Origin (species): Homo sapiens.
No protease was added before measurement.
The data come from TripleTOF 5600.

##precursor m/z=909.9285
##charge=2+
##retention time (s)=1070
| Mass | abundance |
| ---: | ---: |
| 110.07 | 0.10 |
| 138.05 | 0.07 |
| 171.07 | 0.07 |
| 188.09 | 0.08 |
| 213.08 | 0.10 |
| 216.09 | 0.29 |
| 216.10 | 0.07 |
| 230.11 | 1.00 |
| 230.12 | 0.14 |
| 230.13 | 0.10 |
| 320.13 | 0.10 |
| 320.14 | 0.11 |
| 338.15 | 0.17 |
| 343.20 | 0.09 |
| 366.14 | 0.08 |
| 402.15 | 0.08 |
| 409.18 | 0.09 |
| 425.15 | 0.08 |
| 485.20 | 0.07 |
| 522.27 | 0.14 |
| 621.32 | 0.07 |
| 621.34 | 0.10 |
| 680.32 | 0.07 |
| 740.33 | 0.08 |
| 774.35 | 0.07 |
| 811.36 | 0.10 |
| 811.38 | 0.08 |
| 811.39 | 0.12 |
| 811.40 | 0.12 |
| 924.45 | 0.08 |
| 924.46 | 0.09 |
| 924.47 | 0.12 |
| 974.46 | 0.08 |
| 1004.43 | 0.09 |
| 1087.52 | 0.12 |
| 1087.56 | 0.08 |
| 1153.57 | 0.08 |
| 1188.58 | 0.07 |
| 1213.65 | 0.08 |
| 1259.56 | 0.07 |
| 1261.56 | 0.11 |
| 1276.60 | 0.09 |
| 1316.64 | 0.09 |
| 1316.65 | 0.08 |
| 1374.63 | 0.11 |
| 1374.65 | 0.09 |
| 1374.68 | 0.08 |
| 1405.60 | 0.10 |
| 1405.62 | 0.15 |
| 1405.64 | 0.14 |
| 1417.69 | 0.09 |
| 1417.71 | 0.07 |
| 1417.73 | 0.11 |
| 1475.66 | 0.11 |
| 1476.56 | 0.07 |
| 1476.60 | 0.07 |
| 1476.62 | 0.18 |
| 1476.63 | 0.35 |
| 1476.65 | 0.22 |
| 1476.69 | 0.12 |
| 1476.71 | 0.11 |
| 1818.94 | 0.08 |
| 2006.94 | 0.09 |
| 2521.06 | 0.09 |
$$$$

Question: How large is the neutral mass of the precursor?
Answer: Multiplying (m/z − 1.00728) by 2 gives a neutral mass of 1817.842 Da.

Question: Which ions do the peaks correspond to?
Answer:
- 110.07: H immonium
- 213.08: y2-NH3
- 216.09: b2
- 230.11: y2
- 320.14: int(AHE-H2O)
- 338.15: int(AHE)
- 343.20: y3
- 402.15: b4
- 409.18: int(AHEA)
- 485.20: b5-H2O
- 680.32: y6
- 1153.57: y11
- 1259.56: b12-NH3
- 1276.60: b12
- 1316.64: y12
- 1405.60: b13
- 1417.69: y13
- 1476.65: b14

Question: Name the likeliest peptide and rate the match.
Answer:
1) NTGETYTCVVAHEALPN (secure, 99%)

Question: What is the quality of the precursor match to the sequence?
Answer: Calculated m/z 909.9200 implies an error of +9.4 ppm.

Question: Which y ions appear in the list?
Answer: y2, y3, y6, y11, y12 and y13.

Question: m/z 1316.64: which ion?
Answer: The signal at m/z 1316.64 corresponds to y12, namely the last 12 residues (YTCVVAHEALPN), charge 1+.